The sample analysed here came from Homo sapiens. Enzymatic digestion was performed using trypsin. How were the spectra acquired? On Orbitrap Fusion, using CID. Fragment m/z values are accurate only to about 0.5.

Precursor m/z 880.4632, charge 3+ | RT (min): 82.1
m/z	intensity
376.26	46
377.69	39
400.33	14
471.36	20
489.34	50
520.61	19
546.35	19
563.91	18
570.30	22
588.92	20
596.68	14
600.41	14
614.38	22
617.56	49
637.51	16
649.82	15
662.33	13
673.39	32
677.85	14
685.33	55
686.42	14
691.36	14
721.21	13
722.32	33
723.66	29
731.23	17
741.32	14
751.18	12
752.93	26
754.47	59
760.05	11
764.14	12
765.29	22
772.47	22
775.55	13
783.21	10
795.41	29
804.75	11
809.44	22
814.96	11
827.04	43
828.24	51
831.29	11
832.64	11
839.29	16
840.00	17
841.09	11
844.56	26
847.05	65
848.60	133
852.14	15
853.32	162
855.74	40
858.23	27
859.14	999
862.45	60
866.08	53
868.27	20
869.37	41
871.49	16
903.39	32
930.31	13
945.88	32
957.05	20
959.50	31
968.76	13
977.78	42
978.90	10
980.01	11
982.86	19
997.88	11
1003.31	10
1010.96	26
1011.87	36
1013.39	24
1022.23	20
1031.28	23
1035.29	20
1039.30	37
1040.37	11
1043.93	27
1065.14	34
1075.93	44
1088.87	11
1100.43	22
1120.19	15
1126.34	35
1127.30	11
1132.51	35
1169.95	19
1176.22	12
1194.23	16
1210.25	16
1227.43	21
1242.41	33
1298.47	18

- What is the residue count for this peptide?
  21 residues.

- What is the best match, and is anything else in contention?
  - [+229.1629]-AVAVDSTGTYM[+15.9949]ATSGLDHQLK[+229.1629] 99%

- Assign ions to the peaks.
  376.26: y1
489.34: y2
570.30: b4
685.33: b5
686.42: b5 isotope
772.47: b6
869.37: y5
1132.51: b20++

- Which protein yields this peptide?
  WD repeat-containing protein 46 (WDR46, O15213), residues 364 to 384.

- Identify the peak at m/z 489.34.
  At m/z 489.34: y2, corresponding to the last 2 residues (LK), charge 1+.